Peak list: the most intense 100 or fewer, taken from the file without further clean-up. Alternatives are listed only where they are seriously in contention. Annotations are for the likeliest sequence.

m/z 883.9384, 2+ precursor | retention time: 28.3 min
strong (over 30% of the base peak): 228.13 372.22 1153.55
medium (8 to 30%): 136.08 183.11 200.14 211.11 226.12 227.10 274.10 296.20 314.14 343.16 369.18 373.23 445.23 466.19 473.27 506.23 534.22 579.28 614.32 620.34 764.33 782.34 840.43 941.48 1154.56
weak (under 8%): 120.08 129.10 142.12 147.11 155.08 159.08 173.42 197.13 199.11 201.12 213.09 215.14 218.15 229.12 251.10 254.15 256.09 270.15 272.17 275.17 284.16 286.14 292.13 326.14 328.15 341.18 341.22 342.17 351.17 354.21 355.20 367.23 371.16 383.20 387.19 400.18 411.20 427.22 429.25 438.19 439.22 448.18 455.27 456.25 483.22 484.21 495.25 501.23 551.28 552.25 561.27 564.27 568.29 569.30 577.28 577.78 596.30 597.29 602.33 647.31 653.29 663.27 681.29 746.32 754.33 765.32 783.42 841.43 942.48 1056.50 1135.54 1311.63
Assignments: 120.08 -> Imm-F, 129.10 -> y1-H2O, 136.08 -> Imm-Y, 147.11 -> y1, 155.08 -> int PG, 159.08 -> int GT, 199.11 -> int TP, 200.14 -> a2, 201.12 -> y2-NH3, 211.11 -> b2-NH3, 213.09 -> int PD, 218.15 -> y2, 226.12 -> int PGA, 228.13 -> b2, 256.09 -> int DGT-H2O, 274.10 -> int DGT, 275.17 -> y3, 286.14 -> int LDG, 314.14 -> int TPD, 341.22 -> b3, 343.16 -> int NLD, 354.21 -> y4-H2O, 355.20 -> y4-NH3, 371.16 -> int DGTP, 372.22 -> y4, 373.23 -> y4 M+1, 387.19 -> int LDGT, 400.18 -> int NLDG, 439.22 -> b4-NH3, 456.25 -> b4, 473.27 -> y5, 495.25 -> b5-H2O, 534.22 -> int PDTGY, 577.28 -> y11++, 577.78 -> y11++ M+1, 596.30 -> b6-H2O, 597.29 -> b6-NH3, 602.33 -> y6-H2O, 614.32 -> b6, 620.34 -> y6, 647.31 -> y13-H2O++, 681.29 -> int PDTGYF, 840.43 -> y8, 841.43 -> y8 M+1, 941.48 -> y9, 942.48 -> y9 M+1, 1056.50 -> y10, 1135.54 -> y11-H2O, 1153.55 -> y11, 1154.56 -> y11 M+1, 1311.63 -> y13
Best candidate: LNLDGTPDTGYFTPGAK, 0.99
Modified residues: none
Molecular formula: C79H119N19O27
Explained intensity: 68%
Cleavages seen: 13 of 16
Neutral mass: 1765.862 Da
Order not fixed by the main ion series: L1-N2, G5-T6, G10-Y11

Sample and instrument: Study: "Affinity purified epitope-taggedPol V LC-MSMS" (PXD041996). Organism of origin: Arabidopsis thaliana. Anti-FLAG affinity purification of Pol V from T87 cells, anion exchange, filter-aided urea/IAA processing, trypsin digestion; C18 nanoLC 60 min gradient, Q Exactive data-dependent top 10 HCD. Recorded for this sample: strain: T87 cell line; material: cultured cells; genotype: stably expressing 3xFLAG-10xHis-NRPE1 and GFP; extract: anti-FLAG affinity purified Pol V complex; medium: JPL3 medium. Proteolytic enzyme: trypsin. Spectra were acquired by HCD fragmentation; the instrument was Q Exactive.